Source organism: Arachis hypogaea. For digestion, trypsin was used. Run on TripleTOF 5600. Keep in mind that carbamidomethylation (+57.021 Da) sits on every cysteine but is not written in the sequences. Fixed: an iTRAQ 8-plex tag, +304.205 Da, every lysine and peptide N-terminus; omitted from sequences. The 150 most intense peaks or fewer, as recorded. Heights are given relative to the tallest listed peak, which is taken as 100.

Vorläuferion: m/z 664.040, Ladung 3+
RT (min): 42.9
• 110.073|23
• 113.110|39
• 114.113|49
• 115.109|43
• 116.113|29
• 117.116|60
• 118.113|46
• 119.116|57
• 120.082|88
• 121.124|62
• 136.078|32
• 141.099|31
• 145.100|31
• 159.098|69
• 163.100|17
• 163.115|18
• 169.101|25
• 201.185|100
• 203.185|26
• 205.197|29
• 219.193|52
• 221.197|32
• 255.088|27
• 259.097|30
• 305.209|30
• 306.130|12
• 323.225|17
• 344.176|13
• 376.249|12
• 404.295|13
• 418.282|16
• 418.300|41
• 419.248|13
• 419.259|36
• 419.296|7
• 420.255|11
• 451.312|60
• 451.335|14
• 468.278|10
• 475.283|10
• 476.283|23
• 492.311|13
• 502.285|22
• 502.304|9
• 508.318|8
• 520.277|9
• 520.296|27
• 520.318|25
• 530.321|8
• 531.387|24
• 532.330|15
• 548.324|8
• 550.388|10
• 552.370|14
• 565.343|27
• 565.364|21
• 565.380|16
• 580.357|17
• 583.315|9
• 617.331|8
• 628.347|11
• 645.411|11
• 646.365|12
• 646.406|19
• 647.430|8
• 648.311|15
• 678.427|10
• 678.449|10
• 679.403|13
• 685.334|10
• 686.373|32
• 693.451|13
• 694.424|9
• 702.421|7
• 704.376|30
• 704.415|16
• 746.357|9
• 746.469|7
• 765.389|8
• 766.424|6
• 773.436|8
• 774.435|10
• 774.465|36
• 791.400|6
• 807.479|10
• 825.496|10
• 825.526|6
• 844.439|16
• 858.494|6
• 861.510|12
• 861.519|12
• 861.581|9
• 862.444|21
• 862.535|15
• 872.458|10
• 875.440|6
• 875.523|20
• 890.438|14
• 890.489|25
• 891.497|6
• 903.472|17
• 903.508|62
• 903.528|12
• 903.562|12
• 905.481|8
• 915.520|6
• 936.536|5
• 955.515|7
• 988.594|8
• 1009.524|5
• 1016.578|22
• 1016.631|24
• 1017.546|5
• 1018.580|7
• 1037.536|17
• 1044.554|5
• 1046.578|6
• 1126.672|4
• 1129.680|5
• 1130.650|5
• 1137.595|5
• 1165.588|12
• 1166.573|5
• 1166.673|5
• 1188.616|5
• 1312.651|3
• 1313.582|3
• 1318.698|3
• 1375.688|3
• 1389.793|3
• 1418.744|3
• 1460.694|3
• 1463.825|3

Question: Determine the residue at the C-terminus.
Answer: Lysine (K).

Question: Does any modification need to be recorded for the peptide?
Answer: No modification to report.

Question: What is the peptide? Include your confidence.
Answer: NTPSWFQFLNK
Confidence: high
Other candidates: -

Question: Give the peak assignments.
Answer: 451.312 y1 | 565.364 y2 | 678.449 y3 | 825.496 y4 | 419.259 b1 | 520.296 b2 | 704.376 b4 | 1037.536 b6 | 1165.588 b7 | 1312.651 b8 | 548.324 y2-NH3 | 936.536 y5-NH3 | 502.285 b2-H2O | 686.373 b4-H2O | 872.458 b5-H2O | 492.311 a2 | 1137.595 a7 | 113.110 reporter | 114.113 reporter | 115.109 reporter | 116.113 reporter | 117.116 reporter | 118.113 reporter | 119.116 reporter

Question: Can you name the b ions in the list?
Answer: b1, b2, b4, b6, b7 and b8.

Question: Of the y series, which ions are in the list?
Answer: y1, y2, y3 and y4.